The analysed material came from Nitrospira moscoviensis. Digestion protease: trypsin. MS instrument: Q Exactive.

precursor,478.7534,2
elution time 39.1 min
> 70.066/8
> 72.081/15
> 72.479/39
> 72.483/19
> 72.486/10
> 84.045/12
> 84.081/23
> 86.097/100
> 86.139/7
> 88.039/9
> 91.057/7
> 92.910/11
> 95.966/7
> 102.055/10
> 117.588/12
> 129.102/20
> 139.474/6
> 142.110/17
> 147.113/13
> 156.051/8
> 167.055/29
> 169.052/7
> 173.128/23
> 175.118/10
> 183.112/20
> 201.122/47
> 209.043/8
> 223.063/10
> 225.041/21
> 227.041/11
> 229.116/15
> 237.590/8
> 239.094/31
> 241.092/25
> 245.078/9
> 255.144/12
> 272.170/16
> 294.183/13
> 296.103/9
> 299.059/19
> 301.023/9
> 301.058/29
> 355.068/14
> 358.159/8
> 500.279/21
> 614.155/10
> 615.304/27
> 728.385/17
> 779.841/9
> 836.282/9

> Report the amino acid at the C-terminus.
That is arginine (R).

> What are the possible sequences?
EVLDEVPR
Estimated probability: 98%

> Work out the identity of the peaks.
- imm. P, 70.066
- imm. V, 72.081
- imm. E-H2O, 84.045
- imm. L/I, 86.097
- imm. D, 88.039
- a1, 102.055
- y1, 175.118
- a2, 201.122
- b2, 229.116
- y2-NH3, 255.144
- y2, 272.170
- internal LDE, 358.159
- y4, 500.279
- y5, 615.304
- y6, 728.385